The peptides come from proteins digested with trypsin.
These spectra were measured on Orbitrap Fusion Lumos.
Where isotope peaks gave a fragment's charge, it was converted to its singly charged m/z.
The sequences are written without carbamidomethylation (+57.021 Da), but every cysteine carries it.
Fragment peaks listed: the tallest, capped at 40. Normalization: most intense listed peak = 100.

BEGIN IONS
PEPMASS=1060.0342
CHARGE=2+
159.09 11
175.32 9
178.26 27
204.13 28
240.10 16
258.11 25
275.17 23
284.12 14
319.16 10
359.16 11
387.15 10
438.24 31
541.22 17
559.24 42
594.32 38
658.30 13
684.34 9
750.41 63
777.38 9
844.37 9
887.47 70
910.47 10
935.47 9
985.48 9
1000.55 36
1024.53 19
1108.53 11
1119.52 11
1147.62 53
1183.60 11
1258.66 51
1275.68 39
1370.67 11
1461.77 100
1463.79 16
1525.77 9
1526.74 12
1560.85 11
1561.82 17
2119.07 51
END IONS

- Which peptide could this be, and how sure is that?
  ATEQEVWQFLHGVGVYAGK
Certainty: 99%

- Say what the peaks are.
  * 159.09 = imm(W)
* 204.13 = y2
* 240.10 = EQ-H2O internal
* 258.11 = EQ internal
* 275.17 = y3
* 284.12 = b3-H2O
* 387.15 = EQE internal
* 438.24 = y4
* 541.22 = b5-H2O
* 559.24 = b5
* 594.32 = y6
* 658.30 = b6
* 750.41 = y8
* 844.37 = b7
* 887.47 = y9
* 1000.55 = y10
* 1024.53 = y18^2+
* 1119.52 = b9
* 1147.62 = y11
* 1258.66 = y12-NH3
* 1275.68 = y12
* 1461.77 = y13
* 1525.77 = b13
* 1560.85 = y14
* 2119.07 = p

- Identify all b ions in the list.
  b5, b6, b7, b9 and b13.

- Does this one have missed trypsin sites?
  There are none.

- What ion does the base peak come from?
  Identity of m/z 1461.77: y13 - the last 13 residues (WQFLHGVGVYAGK), charge 1+.